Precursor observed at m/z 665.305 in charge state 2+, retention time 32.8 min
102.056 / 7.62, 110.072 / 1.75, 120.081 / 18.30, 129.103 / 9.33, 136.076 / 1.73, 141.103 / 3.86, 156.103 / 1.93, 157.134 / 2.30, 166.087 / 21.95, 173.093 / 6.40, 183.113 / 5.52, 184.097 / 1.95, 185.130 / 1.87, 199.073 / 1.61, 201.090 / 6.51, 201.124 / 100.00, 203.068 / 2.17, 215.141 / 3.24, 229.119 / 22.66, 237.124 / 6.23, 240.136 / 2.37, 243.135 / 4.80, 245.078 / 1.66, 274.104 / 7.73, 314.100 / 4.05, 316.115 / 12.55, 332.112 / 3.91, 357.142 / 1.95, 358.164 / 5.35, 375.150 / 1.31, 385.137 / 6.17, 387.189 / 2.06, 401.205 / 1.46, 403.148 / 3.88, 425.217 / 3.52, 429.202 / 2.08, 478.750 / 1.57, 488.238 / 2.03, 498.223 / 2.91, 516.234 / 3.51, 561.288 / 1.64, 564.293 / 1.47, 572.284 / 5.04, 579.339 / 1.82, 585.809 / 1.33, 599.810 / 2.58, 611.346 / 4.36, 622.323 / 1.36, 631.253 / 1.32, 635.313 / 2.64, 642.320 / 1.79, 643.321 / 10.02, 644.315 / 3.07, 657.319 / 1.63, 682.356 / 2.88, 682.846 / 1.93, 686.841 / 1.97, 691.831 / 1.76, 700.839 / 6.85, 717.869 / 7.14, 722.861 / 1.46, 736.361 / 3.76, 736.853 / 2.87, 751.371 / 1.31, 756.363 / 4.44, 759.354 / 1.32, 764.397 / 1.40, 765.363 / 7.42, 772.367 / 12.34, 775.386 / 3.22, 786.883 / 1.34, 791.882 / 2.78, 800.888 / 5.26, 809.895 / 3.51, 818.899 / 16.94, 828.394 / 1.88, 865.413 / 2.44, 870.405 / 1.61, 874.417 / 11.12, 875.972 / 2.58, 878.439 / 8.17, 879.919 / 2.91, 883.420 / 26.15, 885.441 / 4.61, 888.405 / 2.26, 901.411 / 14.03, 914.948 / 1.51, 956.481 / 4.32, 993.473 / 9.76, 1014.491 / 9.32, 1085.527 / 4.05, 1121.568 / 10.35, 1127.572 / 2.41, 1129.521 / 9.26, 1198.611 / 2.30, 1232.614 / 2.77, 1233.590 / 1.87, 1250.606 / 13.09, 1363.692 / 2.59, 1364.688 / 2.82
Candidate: AEDLEEAFSRY - 99%
Modified residues: none
Elemental formula: C58H84N14O22
Calculated monoisotopic mass: 1328.5885 Da
Bond coverage: 7 of 10
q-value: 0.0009
Cleavage: one end was not made by the enzyme
Fragment ions: 102.056 immonium E; 120.081 immonium F; 136.076 immonium Y; 173.093 a2; 201.090 b2; 316.115 b3; 401.205 a4; 425.217 y3; 429.202 b4; 572.284 y4; 643.321 y5; 772.367 y6; 901.411 y7; 1014.491 y8; 1129.521 y9

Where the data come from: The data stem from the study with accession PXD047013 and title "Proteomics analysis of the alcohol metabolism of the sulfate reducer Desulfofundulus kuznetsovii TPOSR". Organism: Desulfofundulus sp. TPOSR. Proteins were proteolysed with trypsin. Fragmentation by HCD; spectra measured on Orbitrap Exploris 480.